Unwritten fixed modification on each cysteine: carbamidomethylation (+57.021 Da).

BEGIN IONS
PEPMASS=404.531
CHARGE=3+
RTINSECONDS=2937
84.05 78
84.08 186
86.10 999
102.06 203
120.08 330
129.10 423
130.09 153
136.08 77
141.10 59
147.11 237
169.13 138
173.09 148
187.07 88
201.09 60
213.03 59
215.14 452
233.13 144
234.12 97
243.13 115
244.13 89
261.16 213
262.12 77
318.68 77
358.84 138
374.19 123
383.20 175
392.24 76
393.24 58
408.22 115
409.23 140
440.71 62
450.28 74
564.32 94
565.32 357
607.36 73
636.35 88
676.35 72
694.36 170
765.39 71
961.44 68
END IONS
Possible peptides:
1) M[+15.9949]LADEADRFK - 99%
Modifications: oxidation on M1
Chemical formula: C51H82N14O18S
Protein's organism: Caenorhabditis elegans
Precursor neutral mass: 1210.571 Da
Order not fixed by the main ion series: M1-A3, R8-F9
Labelled peaks:
y1	147.11
y3	450.28
y4	565.32
y5	636.35
y5++	318.68
y6	765.39
y6++	383.20
y7++	440.71
y1-H2O	129.10
y1-NH3	130.09
y6-H2O++	374.19
a2	233.13
internal EA-CO	173.09
internal AD	187.07
internal EA	201.09
Imm-E-H2O	84.05
Imm-K-NH3	84.08
Imm-L/I	86.10
Imm-E	102.06
Imm-F	120.08

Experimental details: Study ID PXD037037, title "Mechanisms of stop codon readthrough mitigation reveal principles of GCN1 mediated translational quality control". The study's record names Caenorhabditis elegans and Homo sapiens. The sample was digested using trypsin. Precursors were fragmented using HCD; instrument: Q Exactive HF.